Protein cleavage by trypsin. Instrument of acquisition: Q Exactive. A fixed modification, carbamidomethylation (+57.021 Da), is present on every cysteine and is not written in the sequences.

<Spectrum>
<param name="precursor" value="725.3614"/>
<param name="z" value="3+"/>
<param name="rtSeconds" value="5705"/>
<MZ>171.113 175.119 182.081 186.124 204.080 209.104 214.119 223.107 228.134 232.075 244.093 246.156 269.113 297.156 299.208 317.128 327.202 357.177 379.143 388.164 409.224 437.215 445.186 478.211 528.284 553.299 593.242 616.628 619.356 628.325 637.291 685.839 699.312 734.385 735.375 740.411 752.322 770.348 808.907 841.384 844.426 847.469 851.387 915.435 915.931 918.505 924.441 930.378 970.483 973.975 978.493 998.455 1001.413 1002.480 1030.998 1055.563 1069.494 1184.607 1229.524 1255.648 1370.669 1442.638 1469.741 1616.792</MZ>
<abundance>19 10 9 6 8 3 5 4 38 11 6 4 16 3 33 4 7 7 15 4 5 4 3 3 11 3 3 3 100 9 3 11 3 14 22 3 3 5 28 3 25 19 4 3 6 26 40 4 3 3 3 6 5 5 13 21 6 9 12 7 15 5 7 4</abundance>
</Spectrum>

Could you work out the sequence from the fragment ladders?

Precursor m/z = 725.3614, charge = 3+, neutral mass = 2173.062 Da.

y series from the C-terminal end, starting value H2O + H+ (19.018):
y1 175.119: +156.101 = R
y2 246.156: +71.037 = A
y3 409.224: +163.068 = Y
y5 619.356: +210.132 = possibly L/I + P
y6 734.385: +115.029 = D
y7 847.469: +113.084 = L/I
y8 918.505: +71.036 = A
y9 1055.563: +137.058 = H
y10 1184.607: +129.044 = E
y11 1255.648: +71.041 = A
y12 1370.669: +115.021 = D
y13 1469.741: +99.072 = V
End of the y ladder to MH+: 704.33 = an open gap

b series, N-terminal end first, starting from the mass of a proton (1.007):
b2 171.113: +170.106 = possibly A + V, or G + L/I
b3 228.134: +57.021 = G
b4 327.202: +99.068 = V

Joining the ladders at b 327.202 and y 1469.741: 378.13 = an open gap

Reading, N- to C-terminus: <170.106>GV<378.13>VDAEHALD<210.132>YAR (unresolved stretches are given as masses). I and L are not distinguished.

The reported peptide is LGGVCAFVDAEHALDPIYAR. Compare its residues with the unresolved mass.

170.106 = LG (calculated 170.106)
378.13 = C[Carbamidomethyl]AF (calculated 378.136)
210.132 = PI (calculated 210.137)
Calculated mass 2173.063 Da; observed 2173.062 Da.

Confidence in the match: very strong
Labelled peaks:
m/z 171.113: b2
m/z 175.119: y1
m/z 204.080: int(CA-CO)
m/z 209.104: int(HA)
m/z 214.119: int(GGV)
m/z 228.134: b3
m/z 232.075: int(CA)
m/z 246.156: y2
m/z 299.208: a4
m/z 317.128: int(GVC)
m/z 327.202: b4
m/z 379.143: int(CAF)
m/z 388.164: int(GVCA)
m/z 409.224: y3
m/z 437.215: int(HALD)
m/z 478.211: int(VCAF)
m/z 528.284: y9++
m/z 619.356: y5
m/z 628.325: y11++
m/z 685.839: y12++
m/z 734.385: y6
m/z 735.375: y13++
m/z 808.907: y14++
m/z 844.426: y15++
m/z 847.469: y7
m/z 915.435: y16-H2O++
m/z 915.931: y16-NH3++
m/z 918.505: y8
m/z 924.441: y16++
m/z 973.975: y17++
m/z 1002.480: y18++
m/z 1030.998: y19++
m/z 1055.563: y9
m/z 1184.607: y10
m/z 1255.648: y11
m/z 1370.669: y12
m/z 1469.741: y13